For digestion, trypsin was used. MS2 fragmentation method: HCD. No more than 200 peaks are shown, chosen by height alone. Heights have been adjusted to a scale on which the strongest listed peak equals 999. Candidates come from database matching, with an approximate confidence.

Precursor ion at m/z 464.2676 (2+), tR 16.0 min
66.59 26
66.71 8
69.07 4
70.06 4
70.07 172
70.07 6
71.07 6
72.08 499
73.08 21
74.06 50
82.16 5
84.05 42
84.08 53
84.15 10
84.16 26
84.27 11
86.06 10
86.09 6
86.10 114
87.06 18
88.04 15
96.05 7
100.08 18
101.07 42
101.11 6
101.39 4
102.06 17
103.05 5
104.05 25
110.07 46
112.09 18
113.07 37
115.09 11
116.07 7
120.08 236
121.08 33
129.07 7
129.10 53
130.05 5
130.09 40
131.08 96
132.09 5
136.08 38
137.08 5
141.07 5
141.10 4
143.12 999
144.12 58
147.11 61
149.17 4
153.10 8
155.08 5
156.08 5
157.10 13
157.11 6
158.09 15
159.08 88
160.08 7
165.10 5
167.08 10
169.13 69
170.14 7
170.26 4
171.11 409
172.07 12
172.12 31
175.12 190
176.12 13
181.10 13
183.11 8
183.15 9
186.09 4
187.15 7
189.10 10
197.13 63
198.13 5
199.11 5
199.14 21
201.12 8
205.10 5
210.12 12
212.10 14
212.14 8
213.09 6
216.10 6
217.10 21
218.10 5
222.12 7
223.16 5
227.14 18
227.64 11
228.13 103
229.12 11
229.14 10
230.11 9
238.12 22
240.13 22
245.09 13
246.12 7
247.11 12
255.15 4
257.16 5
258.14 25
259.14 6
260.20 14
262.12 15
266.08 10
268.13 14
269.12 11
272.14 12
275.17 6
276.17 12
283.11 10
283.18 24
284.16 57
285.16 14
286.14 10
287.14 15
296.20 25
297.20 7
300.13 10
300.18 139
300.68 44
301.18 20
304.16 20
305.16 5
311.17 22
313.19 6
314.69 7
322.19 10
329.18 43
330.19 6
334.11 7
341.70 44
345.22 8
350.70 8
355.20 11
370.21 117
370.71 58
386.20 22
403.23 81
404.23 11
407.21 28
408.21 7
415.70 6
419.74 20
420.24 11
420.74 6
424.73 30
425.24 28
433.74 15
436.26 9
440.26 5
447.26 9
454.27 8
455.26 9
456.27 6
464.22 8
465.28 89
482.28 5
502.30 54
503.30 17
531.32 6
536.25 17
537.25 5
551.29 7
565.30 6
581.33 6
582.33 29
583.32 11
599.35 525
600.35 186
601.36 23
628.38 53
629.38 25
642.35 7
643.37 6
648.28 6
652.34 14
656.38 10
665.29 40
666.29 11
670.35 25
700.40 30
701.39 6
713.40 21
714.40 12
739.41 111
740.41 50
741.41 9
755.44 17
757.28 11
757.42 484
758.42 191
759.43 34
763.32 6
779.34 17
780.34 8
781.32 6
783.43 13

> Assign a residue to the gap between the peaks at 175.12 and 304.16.
The match is glutamate (E): gap 129.04, residue mass 129.04.

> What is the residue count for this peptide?
Residues: 9.

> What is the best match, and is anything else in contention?
AVGTPVVER 0.99

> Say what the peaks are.
175.12 = y1, 304.16 = y2, 403.23 = y3, 502.30 = y4, 599.35 = y5, 300.18 = y5(2+), 700.40 = y6, 350.70 = y6(2+), 757.42 = y7, 171.11 = b2, 228.13 = b3, 329.18 = b4, 157.11 = y1-18, 158.09 = y1-17, 287.14 = y2-17, 386.20 = y3-17, 582.33 = y5-17, 341.70 = y6-18(2+), 739.41 = y7-18, 370.21 = y7-18(2+), 419.74 = y8-18(2+), 153.10 = b2-18, 210.12 = b3-18, 311.17 = b4-18, 143.12 = a2, 301.18 = a4, 455.26 = precursor-18(2+), 129.10 = int(VG-28), 131.08 = int(GT-28), 141.07 = int(GT-18), 157.10 = int(VG), 159.08 = int(GT), 169.13 = int(PV-28), 181.10 = int(TP-18), 197.13 = int(PV), 199.11 = int(TP), 199.14 = int(VV), 201.12 = int(VE-28), 229.12 = int(VE), 240.13 = int(VGT-18), 258.14 = int(VGT), 296.20 = int(PVV), 355.20 = int(VGTP), 425.24 = int(PVVE), 70.07 = imm(P), 72.08 = imm(V), 74.06 = imm(T), 84.05 = imm(E-18), 102.06 = imm(E), 112.09 = imm(R-17), 71.07 = imm(P) M+1, 73.08 = imm(V) M+1, 132.09 = int(GT-28) M+1, 144.12 = a2 M+1, 160.08 = int(GT) M+1, 170.14 = int(PV-28) M+1, 172.12 = b2 M+1, 176.12 = y1 M+1, 198.13 = int(PV) M+1, 229.14 = b3 M+1, 297.20 = int(PVV) M+1, 300.68 = y5(2+) M+1, 305.16 = y2 M+1, 330.19 = b4 M+1, 370.71 = y7-18(2+) M+1, 404.23 = y3 M+1, 420.24 = y8-18(2+) M+1, 420.74 = y8-18(2+) M+2, 503.30 = y4 M+1, 600.35 = y5 M+1, 601.36 = y5 M+2, 740.41 = y7-18 M+1, 741.41 = y7-18 M+2, 758.42 = y7 M+1, 759.43 = y7 M+2

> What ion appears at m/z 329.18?
Identity of m/z 329.18: b4 - the first 4 residues (AVGT), charge 1+.

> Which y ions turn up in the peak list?
y1, y2, y3, y4, y5, y6 and y7.

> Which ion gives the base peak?
At m/z 143.12 the ion is a2, which denotes the first 2 residues (AV), charge 1+, minus CO.